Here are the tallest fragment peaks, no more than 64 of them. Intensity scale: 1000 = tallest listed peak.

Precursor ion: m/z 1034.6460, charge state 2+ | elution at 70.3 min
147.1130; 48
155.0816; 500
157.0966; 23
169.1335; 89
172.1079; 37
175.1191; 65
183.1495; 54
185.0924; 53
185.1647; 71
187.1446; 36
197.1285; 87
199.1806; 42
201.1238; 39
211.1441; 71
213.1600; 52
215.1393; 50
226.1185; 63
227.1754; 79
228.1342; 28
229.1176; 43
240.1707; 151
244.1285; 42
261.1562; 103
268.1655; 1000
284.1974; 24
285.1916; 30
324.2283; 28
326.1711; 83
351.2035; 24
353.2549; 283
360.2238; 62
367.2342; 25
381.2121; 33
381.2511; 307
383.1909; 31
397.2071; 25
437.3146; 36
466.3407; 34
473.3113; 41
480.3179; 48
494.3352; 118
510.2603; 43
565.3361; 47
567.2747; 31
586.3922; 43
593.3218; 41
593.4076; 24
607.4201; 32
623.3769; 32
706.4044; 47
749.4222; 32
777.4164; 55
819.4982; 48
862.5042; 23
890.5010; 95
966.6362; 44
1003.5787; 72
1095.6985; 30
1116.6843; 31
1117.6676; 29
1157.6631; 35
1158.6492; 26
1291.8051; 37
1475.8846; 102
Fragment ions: 147.11 (y(1)), 185.16 (a(2)), 213.16 (b(2)), 244.13 (y(2)-NH3), 261.16 (y(2)), 360.22 (y(3)), 367.23 (b(4)), 473.31 (y(4)), 480.32 (b(5)), 586.39 (y(5)), 593.41 (b(6)), 966.64 (y(9)), 1291.81 (y(12)), 1475.88 (y(14))
ID: IVPGLLPSPVEGPIILIVNK
Reliability: 99%
PTMs: none; Formula: C99H170N22O25; Mass error: +3.2 ppm; Explained intensity: 15%; Cleavages seen: 11 of 19; Observed mass: 2067.277 Da; Order taken from the database: I1-V2, P3-G4, P7-S8, P9-E11, G12-I15

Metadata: Digestion protease: trypsin. The technique used to fragment the peptides was HCD.